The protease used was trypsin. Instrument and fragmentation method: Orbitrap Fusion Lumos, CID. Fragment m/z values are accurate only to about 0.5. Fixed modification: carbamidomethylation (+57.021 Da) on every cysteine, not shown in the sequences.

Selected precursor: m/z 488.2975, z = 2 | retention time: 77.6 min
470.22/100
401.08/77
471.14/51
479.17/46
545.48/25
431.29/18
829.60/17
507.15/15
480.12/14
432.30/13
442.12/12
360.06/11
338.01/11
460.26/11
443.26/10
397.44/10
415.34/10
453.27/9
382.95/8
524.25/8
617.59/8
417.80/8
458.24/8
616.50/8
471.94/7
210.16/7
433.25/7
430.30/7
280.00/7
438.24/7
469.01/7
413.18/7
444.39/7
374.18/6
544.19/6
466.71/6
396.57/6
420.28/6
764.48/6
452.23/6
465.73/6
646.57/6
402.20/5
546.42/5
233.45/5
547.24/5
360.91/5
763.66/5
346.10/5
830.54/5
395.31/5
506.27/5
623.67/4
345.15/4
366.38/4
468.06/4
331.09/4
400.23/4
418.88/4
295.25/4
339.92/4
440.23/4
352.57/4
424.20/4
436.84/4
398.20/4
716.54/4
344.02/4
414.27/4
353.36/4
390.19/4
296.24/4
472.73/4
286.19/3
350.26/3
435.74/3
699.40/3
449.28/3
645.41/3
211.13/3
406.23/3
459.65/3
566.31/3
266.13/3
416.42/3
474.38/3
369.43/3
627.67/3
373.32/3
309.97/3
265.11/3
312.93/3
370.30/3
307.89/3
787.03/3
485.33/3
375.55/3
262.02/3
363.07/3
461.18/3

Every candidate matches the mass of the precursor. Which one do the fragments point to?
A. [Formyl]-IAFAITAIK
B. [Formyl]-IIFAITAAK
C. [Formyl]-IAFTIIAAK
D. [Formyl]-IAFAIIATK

Candidate A.

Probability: 0.90
Annotation:
479.17,parent-H2O(2+)
545.48,y5
431.29,b4
829.60,b8
415.34,y4-NH3
616.50,y6
546.42,y5 13C
830.54,b8 13C
716.54,b7
645.41,b6
416.42,y4-NH3 13C